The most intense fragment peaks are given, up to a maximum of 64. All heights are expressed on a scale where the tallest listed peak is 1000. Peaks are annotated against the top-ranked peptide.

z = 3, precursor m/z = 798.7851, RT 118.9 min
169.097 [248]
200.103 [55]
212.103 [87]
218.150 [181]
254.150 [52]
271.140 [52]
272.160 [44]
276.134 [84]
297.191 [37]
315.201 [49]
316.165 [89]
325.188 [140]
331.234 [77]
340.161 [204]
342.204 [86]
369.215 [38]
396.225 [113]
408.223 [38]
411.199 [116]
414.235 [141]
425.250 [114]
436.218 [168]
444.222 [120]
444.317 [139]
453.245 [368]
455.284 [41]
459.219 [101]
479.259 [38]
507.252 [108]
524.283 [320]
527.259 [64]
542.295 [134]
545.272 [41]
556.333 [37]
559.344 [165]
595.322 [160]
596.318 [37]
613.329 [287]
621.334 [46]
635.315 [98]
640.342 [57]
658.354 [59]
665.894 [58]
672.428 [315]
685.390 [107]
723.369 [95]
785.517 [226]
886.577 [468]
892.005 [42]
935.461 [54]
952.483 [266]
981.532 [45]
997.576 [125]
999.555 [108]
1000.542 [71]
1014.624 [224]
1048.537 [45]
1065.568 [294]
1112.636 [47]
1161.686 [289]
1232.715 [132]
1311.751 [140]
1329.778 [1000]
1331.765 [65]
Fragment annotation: internal AP = 169.10; internal AQ = 200.10; b3-H2O = 212.10; y2 = 218.15; internal ASL-H2O = 254.15; internal AQA = 271.14; internal ASL = 272.16; internal FQ = 276.13; internal PAF = 316.17; b4-H2O = 325.19; y3 = 331.23; internal PAGN = 340.16; internal IID = 342.20; b5-H2O = 396.23; b5 = 414.24; internal PAFQ = 444.22; y4 = 444.32; internal PAGNL = 453.25; internal IIDL = 455.28; b6-H2O = 524.28; b6 = 542.30; internal PAFQT = 545.27; y5 = 559.34; b7-H2O = 595.32; b7 = 613.33; internal PAFQTI = 658.35; y6 = 672.43; y7 = 785.52; b11-NH3 = 935.46; b11 = 952.48; y9 = 1014.62; b12-NH3 = 1048.54; b12 = 1065.57; y10 = 1161.69; y11 = 1232.72; y12 = 1329.78
Matches:
1. AASLAQAPAGNLPAFQTIIDLIAK (99%)
Mods: none
Monoisotopic mass: 2393.3318 Da
Precursor mass error: +0.7 ppm
Matched intensity: 72%
Bond coverage: 14 of 23
Order not fixed by the main ion series: A1-A5, P8-N11, Q16-T17, A23-K24

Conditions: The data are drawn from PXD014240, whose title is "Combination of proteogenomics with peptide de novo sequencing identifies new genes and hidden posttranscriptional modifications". Derived from Sordaria macrospora. Experimental condition: strain: R19027 (wild type); genotype: wild type; genome: PRJNA391581; material: mycelium; time: 7 days; medium: BMM liquid medium; method: trypsin digestion, pH 8. For digestion, trypsin was used.